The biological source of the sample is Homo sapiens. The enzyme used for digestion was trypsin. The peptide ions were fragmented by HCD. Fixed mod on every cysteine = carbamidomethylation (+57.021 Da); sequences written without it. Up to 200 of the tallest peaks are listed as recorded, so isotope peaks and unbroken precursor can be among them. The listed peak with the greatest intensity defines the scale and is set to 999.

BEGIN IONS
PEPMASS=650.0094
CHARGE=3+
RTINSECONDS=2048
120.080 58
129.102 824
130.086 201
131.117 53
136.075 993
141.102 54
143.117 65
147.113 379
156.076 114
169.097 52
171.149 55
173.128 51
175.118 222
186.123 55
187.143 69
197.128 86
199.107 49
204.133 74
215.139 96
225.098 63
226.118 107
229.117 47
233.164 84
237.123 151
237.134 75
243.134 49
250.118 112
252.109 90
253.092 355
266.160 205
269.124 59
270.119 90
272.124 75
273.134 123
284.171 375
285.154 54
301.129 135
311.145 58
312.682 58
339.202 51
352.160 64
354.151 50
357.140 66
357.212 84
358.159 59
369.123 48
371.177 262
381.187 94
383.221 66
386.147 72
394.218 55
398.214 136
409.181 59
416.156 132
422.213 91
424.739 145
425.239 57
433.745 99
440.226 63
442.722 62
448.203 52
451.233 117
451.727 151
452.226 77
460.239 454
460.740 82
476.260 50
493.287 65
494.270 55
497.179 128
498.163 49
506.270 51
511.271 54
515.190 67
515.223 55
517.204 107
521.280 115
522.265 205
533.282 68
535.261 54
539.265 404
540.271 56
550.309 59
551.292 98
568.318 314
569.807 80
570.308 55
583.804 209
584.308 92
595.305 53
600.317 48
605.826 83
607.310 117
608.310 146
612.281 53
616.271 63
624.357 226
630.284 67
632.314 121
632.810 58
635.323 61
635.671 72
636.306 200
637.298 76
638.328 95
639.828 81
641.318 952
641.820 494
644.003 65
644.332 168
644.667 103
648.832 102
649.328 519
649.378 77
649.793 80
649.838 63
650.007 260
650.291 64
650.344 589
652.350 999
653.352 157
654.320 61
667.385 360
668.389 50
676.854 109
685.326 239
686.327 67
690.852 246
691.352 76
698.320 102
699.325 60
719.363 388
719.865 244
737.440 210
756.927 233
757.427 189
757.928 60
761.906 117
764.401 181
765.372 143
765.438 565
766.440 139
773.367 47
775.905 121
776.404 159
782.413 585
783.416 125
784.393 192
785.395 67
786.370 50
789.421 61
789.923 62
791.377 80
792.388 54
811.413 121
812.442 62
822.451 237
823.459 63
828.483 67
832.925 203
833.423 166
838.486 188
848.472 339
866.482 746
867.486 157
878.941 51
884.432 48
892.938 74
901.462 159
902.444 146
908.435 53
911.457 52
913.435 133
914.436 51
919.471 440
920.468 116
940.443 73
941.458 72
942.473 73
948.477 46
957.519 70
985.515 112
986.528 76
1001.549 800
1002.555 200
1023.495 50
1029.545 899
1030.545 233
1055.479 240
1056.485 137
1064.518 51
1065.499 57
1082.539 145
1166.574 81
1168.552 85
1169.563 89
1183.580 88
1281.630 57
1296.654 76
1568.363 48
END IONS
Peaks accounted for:
- 129.102: y1-H2O
- 130.086: y1-NH3
- 136.075: immonium Y
- 141.102: int(PA-CO)
- 147.113: y1
- 169.097: int(PA)
- 187.143: int(LT-CO)
- 197.128: int(LT-H2O)
- 215.139: int(LT)
- 225.098: int(HD-CO)
- 252.109: int(NH)
- 253.092: int(HD)
- 266.160: y2-H2O
- 272.124: int(DVG)
- 273.134: int(YH-CO)
- 284.171: y2
- 285.154: int(GLN)
- 301.129: int(YH)
- 352.160: int(HDV)
- 354.151: b3-NH3
- 371.177: b3
- 381.187: y3-NH3
- 383.221: b7++
- 398.214: y3
- 409.181: int(HDVG)
- 416.156: int(YHD)
- 422.213: int(GLNH)
- 424.739: b8-H2O++
- 425.239: b8-H2O++ isotope
- 433.745: b8++
- 451.233: y8-H2O++
- 451.727: y8-NH3++
- 452.226: y8-NH3++ isotope
- 460.239: y8++
- 460.740: y8++ isotope
- 493.287: y4-H2O
- 494.270: y4-NH3
- 506.270: b9-H2O++
- 511.271: a5
- 515.223: int(YHDV)
- 517.204: int(TYHD)
- 539.265: b5
- 540.271: b5 isotope
- 551.292: y5-NH3
- 568.318: y5
- 583.804: b10++
- 584.308: b10++ isotope
- 624.357: a6
- 632.314: b11-H2O++
- 632.810: b11-H2O++ isotope
- 635.323: b6-NH3
- 639.828: y11-H2O++
- 641.318: b11++
- 641.820: b11++ isotope
- 644.003: parent-H2O+++
- 644.332: parent-NH3+++
- 644.667: parent-NH3+++ isotope
- 650.007: parent+++
- 650.344: parent+++ isotope
- 652.350: b6
- 653.352: b6 isotope
- 667.385: y6
- 668.389: y6 isotope
- 690.852: b12++
- 691.352: b12++ isotope
- 719.363: b13++
- 719.865: b13++ isotope
- 737.440: a7
- 764.401: y7-H2O
- 765.438: b7
- 766.440: b7 isotope
- 775.905: b14++
- 776.404: b14++ isotope
- 782.413: y7
- 783.416: y7 isotope
- 789.421: y14++
- 789.923: y14++ isotope
- 832.925: b15++
- 833.423: b15++ isotope
- 838.486: a8
- 848.472: b8-H2O
- 866.482: b8
- 867.486: b8 isotope
- 892.938: b16-NH3++
- 901.462: b16++
- 902.444: y8-NH3
- 919.471: y8
- 920.468: y8 isotope
- 1001.549: a9
- 1002.555: a9 isotope
- 1029.545: b9
- 1030.545: b9 isotope
- 1064.518: y9-H2O
- 1065.499: y9-NH3
- 1082.539: y9
- 1183.580: y10
- 1281.630: b11
- 1296.654: y11
ID: (carb)-GNRPAILTYHDVGLNHK (0.99)
Formula: C85H134N28O25; Calculated monoisotopic mass: 1947.0075 Da; Mass error: -0.6 ppm; Share of listed intensity explained: 70%; Bond coverage: 13 of 16; Organism: Homo sapiens; Stretches of unproven order: G1-R3, P4-A5